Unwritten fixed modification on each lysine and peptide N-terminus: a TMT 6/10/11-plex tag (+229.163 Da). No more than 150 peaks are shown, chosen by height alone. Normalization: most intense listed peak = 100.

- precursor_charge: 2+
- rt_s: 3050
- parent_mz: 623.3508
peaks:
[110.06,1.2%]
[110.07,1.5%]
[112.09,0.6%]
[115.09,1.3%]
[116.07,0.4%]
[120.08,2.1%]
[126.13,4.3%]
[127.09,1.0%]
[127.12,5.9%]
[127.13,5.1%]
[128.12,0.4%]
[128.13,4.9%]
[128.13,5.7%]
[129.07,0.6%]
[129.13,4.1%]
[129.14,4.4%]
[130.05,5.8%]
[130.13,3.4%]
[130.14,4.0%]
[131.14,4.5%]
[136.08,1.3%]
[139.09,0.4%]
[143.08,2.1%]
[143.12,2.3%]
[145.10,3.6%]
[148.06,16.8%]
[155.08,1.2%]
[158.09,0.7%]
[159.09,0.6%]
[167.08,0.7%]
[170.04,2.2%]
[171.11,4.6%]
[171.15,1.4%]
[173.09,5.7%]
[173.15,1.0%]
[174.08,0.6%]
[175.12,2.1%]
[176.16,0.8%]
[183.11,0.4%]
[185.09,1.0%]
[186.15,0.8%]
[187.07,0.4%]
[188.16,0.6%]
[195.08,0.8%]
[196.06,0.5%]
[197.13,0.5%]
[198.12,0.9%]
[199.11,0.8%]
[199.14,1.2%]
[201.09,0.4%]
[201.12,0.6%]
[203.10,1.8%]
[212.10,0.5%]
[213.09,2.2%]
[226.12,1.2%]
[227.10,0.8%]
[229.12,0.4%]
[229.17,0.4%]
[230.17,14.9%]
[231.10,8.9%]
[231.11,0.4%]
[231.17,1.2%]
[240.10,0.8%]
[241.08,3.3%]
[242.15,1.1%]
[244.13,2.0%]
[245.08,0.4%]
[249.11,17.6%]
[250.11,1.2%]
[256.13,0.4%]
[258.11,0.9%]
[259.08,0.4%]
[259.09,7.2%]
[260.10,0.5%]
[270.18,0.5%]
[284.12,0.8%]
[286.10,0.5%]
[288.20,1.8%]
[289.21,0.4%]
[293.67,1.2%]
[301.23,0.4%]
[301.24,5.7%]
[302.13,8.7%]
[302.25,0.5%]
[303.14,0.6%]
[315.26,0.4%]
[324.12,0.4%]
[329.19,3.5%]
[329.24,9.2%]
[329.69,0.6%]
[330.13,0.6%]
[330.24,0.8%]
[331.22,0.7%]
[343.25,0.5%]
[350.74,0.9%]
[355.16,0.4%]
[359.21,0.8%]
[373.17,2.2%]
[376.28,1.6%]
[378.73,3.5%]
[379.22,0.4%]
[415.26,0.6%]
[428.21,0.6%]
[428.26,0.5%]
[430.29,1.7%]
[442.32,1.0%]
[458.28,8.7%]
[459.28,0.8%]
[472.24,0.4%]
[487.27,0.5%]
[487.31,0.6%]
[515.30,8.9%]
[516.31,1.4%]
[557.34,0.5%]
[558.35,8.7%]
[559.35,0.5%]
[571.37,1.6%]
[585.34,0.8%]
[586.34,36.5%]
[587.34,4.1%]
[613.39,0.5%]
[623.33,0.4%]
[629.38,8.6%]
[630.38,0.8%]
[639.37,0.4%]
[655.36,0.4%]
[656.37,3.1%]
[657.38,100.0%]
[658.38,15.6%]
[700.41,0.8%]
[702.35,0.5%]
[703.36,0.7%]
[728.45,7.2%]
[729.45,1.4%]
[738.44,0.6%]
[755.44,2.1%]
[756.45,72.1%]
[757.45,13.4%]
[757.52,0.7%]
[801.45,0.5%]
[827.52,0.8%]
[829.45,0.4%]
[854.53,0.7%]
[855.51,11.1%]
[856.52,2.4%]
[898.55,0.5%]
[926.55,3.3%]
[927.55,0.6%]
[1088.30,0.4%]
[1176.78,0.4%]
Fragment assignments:
y_1 148.06
y_2 249.11
b_1 329.24
b_2 458.28
b_3 515.30
b_4 586.34
b_5 657.38
b_6 756.45
b_7 855.51
b_8 926.55
y_1-H2O 130.05
y_2-H2O 231.10
y_3-H2O 302.13
y_4-H2O 373.17
y_5-H2O 472.24
b_5-H2O 639.37
b_6-H2O 738.44
a_1 301.24
a_2 430.29
a_3 487.31
a_4 558.35
a_5 629.38
a_6 728.45
a_7 827.52
a_8 898.55
internal AA-CO 115.09
internal GA 129.07
internal AA 143.08
internal AV-CO 143.12
internal AT-CO 145.10
internal AT-H2O 155.08
internal AV 171.11
internal VV-CO 171.15
internal AT 173.09
internal EG 187.07
internal VV 199.14
internal AAT-H2O 226.12
internal EGA-H2O 240.10
internal AAV 242.15
internal AAT 244.13
internal EGA 258.11
internal AVV 270.18
tag ion 230.17
tag reporter 126.13
tag reporter 127.12
tag reporter 127.13
tag reporter 128.12
tag reporter 128.13
tag reporter 128.13
tag reporter 129.13
tag reporter 129.14
tag reporter 130.13
tag reporter 130.14
tag reporter 131.14
tag ion isotope 231.17
y_2 isotope 250.11
a_1 isotope 302.25
y_3-H2O isotope 303.14
b_1 isotope 330.24
b_2 isotope 459.28
b_3 isotope 516.31
a_4 isotope 559.35
b_4 isotope 587.34
a_5 isotope 630.38
b_5 isotope 658.38
a_6 isotope 729.45
b_6 isotope 757.45
b_7 isotope 856.52
b_8 isotope 927.55
Sequence: VEGAAVVAATE
Assignment confidence: high
PTMs: only the fixed ones
Elemental formula: C51[13C]4H93N12[15N]O19
Mass error: +4.4 ppm
Matched intensity: 86%
Backbone bonds with an ion: 10 of 10
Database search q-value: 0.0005
Species: Pisum sativum
Measured neutral mass: 1244.687 Da
Residues whose order the peaks leave open: none

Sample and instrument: The specimen is from Lathyrus oleraceus subsp. oleraceus. The sample was digested using trypsin. How were the spectra acquired? On Q Exactive, using HCD.